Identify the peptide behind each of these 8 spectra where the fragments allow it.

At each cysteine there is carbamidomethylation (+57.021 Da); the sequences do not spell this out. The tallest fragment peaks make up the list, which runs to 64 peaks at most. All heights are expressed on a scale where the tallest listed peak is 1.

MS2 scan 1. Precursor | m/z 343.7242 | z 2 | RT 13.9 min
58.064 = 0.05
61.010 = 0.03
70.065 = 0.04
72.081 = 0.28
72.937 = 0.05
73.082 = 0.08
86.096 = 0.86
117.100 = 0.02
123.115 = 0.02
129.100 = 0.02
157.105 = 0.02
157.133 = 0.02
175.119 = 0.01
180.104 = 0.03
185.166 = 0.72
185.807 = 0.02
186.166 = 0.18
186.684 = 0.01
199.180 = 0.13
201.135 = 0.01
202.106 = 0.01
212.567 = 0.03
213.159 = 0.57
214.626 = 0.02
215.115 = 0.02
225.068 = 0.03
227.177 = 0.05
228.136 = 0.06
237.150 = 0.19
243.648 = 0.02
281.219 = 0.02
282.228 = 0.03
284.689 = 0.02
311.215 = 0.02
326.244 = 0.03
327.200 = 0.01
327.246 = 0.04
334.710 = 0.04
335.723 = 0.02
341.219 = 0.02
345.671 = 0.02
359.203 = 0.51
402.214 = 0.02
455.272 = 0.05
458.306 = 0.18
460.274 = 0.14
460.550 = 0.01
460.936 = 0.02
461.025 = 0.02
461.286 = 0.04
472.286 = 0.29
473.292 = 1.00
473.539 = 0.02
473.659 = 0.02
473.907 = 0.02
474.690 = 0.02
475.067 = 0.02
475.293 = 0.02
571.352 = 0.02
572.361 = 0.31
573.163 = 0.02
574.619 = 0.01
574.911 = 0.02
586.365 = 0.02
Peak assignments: 473.29 y5, 86.10 immonium L/I, 185.17 a2, 213.16 b2, 72.08 immonium V, 334.71 parent-NH3 2+, 586.37 y6, 215.12 y2-NH3, 341.22 b4, 175.12 y1
Putative peptide: VLGALGR selected as M+1 (prob. 75%); or VLAGAVR selected as M+1 (prob. 5%)
Different peptides fit this precursor.

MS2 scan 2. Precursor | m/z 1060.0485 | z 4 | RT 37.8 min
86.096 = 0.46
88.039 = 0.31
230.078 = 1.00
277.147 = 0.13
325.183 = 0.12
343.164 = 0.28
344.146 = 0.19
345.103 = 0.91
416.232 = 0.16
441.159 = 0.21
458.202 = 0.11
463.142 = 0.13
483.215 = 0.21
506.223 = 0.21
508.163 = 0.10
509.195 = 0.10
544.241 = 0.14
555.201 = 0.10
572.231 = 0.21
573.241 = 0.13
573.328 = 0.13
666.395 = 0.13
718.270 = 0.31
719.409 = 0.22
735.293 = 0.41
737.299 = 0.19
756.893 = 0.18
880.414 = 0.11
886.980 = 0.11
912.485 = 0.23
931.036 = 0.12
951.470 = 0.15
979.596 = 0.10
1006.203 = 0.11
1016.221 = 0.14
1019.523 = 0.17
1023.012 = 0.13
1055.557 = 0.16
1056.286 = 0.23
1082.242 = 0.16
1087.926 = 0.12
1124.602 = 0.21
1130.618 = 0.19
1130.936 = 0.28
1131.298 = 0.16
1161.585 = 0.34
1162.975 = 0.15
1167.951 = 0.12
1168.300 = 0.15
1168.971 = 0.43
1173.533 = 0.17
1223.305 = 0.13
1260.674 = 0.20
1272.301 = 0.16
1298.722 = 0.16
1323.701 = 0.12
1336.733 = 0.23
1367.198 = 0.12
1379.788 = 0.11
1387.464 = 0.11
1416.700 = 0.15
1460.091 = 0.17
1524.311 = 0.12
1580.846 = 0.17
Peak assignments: 230.08 b2, 345.10 b3, 86.10 immonium L/I, 735.29 b6, 1161.59 y11, 718.27 b6-NH3, 88.04 immonium D, 441.16 b4-NH3, 506.22 internal DLNY, 572.23 b5, 344.15 internal DDL, 756.89 y14 2+, 1019.52 b18-NH3 2+, 1173.53 b10-NH3, 1055.56 parent-NH3 4+, 951.47 y9, 1016.22 y28 3+, 1167.95 y32 3+, 1367.20 y25 2+, 1323.70 y24 2+, 880.41 y8, 555.20 b5-NH3
Putative peptide: NDDLNYIQTLLTVSLTLHLLQADEHTLPIAADLMTSSR selected as M+1 (prob. 40%); or NDDLNYIQ(deam)TLLTVSLTLHLLQADEHTLPIAADLMTSSR (prob. 25%); or NDDLNYIQTLLTVSLTLHLLQ(deam)ADEHTLPIAADLMTSSR (prob. 5%)

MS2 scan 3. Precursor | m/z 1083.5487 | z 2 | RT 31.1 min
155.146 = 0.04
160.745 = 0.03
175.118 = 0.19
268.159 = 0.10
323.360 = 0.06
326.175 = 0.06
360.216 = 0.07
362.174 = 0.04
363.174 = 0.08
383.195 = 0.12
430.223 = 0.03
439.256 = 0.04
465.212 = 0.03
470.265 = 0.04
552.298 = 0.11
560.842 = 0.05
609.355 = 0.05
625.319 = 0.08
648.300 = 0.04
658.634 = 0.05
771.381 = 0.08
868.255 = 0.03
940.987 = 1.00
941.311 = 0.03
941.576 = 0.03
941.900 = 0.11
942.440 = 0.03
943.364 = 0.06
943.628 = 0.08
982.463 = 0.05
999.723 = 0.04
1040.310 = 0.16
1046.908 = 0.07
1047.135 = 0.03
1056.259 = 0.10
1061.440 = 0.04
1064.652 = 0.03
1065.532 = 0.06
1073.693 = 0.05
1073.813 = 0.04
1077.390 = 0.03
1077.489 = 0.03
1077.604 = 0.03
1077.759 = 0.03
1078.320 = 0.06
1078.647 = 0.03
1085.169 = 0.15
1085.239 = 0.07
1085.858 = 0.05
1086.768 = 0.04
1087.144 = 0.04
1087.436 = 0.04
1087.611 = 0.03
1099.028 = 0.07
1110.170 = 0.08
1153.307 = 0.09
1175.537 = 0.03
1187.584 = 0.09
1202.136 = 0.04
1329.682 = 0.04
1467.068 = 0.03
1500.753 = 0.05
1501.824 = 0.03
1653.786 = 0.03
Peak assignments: none made
Putative peptide: unassigned

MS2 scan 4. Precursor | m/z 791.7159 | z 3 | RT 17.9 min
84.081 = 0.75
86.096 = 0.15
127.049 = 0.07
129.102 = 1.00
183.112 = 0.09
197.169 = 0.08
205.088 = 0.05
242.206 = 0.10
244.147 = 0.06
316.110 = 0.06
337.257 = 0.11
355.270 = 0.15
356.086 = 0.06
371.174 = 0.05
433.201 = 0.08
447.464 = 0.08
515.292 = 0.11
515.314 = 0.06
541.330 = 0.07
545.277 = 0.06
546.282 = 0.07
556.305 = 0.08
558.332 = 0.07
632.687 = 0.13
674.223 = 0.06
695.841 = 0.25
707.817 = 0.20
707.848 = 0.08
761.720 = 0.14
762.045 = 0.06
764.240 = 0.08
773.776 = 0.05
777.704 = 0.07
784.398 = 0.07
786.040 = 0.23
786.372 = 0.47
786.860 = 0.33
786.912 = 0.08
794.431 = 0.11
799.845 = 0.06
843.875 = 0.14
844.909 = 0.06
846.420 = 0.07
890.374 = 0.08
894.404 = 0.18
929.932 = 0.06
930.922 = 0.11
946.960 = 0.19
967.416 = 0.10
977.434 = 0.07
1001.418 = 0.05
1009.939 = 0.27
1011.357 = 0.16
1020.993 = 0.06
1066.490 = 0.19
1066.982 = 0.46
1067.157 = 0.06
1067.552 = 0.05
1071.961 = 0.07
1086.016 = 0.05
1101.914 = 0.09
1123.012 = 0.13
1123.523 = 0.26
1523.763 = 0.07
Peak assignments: 84.08 immonium K-NH3, 786.37 parent-NH3 3+ iso1, 1066.98 y17 2+ iso1, 786.86 y12 2+, 1009.94 y16 2+, 1123.52 y8, 786.04 parent-NH3 3+, 1066.49 y17 2+, 894.40 y14 2+, 355.27 b3, 86.10 immonium L/I, 843.88 y13 2+, 1123.01 y18 2+, 515.29 b4, 337.26 b3-H2O, 967.42 y7, 784.40 b7-NH3, 929.93 y15 2+, 1001.42 y16-NH3 2+, 371.17 internal PCI
Putative peptide: KLICATNGQTYRN(deam)PCIFCR (prob. 45%); or KLICATN(deam)GQTYRNPCIFCR (prob. 40%)
Localization is not certain.

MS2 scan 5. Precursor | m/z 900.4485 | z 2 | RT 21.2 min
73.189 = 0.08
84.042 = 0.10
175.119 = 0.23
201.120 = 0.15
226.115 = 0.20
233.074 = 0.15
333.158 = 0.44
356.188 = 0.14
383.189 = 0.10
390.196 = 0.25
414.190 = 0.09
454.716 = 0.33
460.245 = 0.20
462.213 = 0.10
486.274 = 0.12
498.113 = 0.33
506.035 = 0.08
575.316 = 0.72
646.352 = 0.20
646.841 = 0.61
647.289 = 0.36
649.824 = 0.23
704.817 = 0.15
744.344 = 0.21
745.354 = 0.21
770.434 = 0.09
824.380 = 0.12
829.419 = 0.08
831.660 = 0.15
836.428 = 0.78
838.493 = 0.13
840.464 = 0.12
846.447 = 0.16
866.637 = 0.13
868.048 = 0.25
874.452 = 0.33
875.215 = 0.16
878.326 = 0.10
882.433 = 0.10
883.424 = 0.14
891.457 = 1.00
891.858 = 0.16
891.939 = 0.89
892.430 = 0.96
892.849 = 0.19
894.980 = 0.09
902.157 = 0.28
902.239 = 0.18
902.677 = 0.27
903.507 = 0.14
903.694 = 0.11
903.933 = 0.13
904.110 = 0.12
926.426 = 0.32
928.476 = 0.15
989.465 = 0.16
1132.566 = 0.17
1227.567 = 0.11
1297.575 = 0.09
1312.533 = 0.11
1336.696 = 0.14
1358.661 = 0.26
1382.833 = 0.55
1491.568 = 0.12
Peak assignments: none made
Putative peptide: no peptide assigned

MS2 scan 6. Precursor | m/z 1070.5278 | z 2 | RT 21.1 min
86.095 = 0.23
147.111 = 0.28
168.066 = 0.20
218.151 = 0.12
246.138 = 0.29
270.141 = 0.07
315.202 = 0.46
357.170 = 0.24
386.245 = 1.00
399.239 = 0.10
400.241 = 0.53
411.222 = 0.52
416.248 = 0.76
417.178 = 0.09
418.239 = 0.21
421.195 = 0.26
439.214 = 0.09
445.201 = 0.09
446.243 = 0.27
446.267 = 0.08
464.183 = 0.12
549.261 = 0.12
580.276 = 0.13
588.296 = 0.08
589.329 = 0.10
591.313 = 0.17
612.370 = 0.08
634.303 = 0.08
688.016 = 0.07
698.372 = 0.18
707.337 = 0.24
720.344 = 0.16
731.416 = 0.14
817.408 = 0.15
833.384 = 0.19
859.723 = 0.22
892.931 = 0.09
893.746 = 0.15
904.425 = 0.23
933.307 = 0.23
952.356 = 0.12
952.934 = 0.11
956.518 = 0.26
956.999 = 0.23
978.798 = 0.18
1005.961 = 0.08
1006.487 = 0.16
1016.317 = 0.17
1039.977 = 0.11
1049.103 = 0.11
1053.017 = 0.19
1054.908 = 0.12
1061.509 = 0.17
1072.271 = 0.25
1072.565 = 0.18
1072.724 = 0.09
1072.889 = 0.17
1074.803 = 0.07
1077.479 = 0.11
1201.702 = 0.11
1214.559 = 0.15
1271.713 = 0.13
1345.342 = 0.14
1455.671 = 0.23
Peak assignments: 386.25 y4, 315.20 y3, 147.11 y1, 357.17 b3, 86.10 immonium L/I, 904.43 b8-H2O, 1455.67 b12, 1061.51 parent-H2O 2+, 720.34 b6, 1214.56 b10, 218.15 y2, 588.30 y6
Putative peptide: LQDLVETTYEQLPSDAPAK, carrying a sodium ion in place of a proton (+21.982 Da) at an undetermined site (prob. 90%)

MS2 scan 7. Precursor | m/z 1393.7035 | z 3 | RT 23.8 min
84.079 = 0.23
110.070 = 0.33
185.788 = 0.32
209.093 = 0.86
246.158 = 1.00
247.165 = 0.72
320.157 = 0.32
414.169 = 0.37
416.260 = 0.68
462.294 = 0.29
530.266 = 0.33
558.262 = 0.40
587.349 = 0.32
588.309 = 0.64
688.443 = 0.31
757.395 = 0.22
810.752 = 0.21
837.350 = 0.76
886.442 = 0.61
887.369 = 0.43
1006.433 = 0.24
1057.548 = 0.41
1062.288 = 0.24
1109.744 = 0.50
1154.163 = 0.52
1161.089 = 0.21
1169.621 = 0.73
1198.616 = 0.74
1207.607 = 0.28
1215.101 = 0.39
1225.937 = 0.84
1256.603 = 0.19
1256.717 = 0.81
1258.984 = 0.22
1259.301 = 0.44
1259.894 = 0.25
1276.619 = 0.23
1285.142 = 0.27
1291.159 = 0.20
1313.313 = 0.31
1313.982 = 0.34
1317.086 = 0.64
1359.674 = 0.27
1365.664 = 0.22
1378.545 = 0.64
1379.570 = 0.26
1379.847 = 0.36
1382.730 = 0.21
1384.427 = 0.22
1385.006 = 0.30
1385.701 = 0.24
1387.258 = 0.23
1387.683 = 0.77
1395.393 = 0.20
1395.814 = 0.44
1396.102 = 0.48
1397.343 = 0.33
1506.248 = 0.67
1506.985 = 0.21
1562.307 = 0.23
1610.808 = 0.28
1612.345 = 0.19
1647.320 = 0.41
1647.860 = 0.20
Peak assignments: 246.16 y2, 1387.68 parent-H2O 3+, 1169.62 b10, 886.44 b7, 1647.32 b28 2+, 110.07 immonium H, 587.35 y5, 1313.31 y35 3+, 1610.81 y15, 1285.14 b22 2+, 1276.62 b22-NH3 2+, 757.40 b6, 1161.09 b20 2+, 1291.16 y23 2+
Putative peptide: IKYTHNEAVITQAEVEEVHQ(deam)FTPFHEITGGNAIVEAR (prob. 35%); or IKYTHNEAVITQ(deam)AEVEEVHQFTPFHEITGGNAIVEAR (prob. 15%); or IKYTHNEAVITQAEVEEVHQFTPFHEITGGNAIVEAR selected as M+1 (prob. 10%)

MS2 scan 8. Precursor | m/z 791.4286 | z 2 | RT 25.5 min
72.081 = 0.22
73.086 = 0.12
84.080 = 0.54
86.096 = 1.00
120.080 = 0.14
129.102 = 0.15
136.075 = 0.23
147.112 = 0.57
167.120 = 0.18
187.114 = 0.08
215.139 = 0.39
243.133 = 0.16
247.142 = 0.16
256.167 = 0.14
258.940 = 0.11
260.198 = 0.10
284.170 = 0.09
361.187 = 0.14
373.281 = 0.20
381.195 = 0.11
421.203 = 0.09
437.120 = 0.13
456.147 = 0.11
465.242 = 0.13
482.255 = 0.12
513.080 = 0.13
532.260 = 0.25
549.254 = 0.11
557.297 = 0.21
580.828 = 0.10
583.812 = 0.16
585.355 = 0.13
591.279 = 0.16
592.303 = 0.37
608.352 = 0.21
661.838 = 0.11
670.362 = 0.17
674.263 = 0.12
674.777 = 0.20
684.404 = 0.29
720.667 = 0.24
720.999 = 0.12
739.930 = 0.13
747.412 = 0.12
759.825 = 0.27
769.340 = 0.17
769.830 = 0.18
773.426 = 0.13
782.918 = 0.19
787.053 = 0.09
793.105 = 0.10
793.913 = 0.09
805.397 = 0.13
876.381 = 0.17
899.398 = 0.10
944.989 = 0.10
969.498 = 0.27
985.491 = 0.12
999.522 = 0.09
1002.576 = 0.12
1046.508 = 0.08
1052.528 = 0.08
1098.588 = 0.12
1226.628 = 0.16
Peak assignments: 86.10 immonium L/I, 147.11 y1, 84.08 immonium K-NH3, 215.14 a2, 969.50 y8, 136.08 immonium Y, 373.28 y3, 782.92 parent-NH3 2+, 670.36 y12 2+, 1226.63 y11, 243.13 b2, 129.10 y1-H2O, 482.26 b5-H2O, 260.20 y2, 1046.51 b10
Putative peptide: LEISGLPENAYLLK, carrying a sodium ion in place of a proton (+21.982 Da) at an undetermined site (prob. 90%)

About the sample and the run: Protease used: trypsin. Ions fragmented via CID.